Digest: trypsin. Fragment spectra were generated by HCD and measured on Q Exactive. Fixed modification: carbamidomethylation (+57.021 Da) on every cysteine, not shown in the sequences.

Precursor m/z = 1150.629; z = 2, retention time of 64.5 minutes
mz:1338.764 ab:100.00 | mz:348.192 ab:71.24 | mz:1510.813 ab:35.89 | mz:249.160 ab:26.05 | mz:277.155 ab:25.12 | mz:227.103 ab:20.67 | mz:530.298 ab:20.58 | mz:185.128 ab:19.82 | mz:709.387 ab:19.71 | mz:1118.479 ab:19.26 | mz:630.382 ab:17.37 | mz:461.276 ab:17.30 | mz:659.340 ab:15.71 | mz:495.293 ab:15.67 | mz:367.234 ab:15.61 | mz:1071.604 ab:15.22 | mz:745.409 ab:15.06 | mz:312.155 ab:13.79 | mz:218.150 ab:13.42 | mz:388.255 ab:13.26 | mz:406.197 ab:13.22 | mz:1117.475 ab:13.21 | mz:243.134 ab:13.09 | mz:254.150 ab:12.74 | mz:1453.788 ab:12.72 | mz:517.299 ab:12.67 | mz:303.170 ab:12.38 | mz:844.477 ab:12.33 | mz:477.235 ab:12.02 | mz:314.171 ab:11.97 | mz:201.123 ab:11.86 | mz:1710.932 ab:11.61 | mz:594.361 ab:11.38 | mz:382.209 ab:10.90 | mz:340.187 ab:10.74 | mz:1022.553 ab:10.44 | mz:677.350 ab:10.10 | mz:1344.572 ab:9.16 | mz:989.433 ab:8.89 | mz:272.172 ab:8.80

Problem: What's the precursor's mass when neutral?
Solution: 2299.243 Da. Working: subtract the proton mass 1.00728 from the m/z, then multiply by 2.

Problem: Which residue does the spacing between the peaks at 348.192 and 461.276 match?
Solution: The gap is 113.084, which matches leucine or isoleucine (L/I), residue mass 113.084.

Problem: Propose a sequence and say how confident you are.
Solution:
1. ALYIESLGN(+0.98)PGINIVDIEAVAK (confidence 0.99)

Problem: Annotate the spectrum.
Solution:
y2 218.150
y4 388.255
y5 517.299
y6 630.382
y7 745.409
y8 844.477
y10 1071.604
y13 1338.764
y14 1453.788
y15 1510.813
y17 1710.932
b2 185.128
b3 348.192
b4 461.276
b6 677.350
y2-17 201.123
b6-18 659.340
int IE 243.134
int LY-28 249.160
int LY 277.155
int IEA 314.171
int PGIN 382.209
int YIE 406.197
int PGINI 495.293
int PGINIV 594.361

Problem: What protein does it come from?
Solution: O-acetylhomoserine/O-acetylserine sulfhydrylase (Cthe_1842, A3DGI4, Acetivibrio thermocellus), residues 151 to 172.

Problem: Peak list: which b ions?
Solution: b2, b3, b4 and b6.